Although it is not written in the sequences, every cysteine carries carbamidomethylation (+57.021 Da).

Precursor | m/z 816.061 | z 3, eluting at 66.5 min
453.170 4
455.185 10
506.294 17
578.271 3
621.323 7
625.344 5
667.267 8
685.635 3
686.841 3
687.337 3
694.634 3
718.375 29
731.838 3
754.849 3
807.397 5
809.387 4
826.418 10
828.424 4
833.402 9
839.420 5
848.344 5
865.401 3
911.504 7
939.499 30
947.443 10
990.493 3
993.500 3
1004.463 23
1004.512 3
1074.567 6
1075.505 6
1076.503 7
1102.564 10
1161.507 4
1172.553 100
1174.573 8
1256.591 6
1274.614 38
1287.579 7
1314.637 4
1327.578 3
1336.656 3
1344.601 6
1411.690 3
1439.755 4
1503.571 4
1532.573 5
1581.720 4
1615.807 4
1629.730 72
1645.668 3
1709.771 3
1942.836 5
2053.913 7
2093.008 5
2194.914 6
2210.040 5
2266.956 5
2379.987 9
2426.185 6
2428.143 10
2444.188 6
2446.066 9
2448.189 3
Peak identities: 506.29 is y4, 621.32 is y5 +D, 718.38 is y6 +P, 833.40 is y7 +D, 947.44 is y8 +N, 1004.46 is y9 +G, 1075.51 is y10 +A, 1172.55 is y11 +P, 1287.58 is y12 +D, 1344.60 is y13 +G, 625.34 is b6, 826.42 is b8 +SN, 939.50 is b9 +L, 1102.56 is b10 +Y, 1274.61 is b12 +GD, 578.27 is y11-NH3(2+), 1327.58 is y13-NH3, 809.39 is b8-NH3, 1256.59 is b12-H2O, 911.50 is a9, 1074.57 is a10, 455.19 is int(PAGND), 1076.50 is y10+i
Peptide call: VFGLHASNLYGDPAGNDPDPYVK, probability 0.99
Modifications: none
Formula: C111H160N28O35
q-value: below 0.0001
Neutral mass: 2445.161 Da
Stretches of unproven order: V1-A6, S7-N8, P20-K23

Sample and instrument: The digest was prepared with trypsin. Instrument: timsTOF Pro.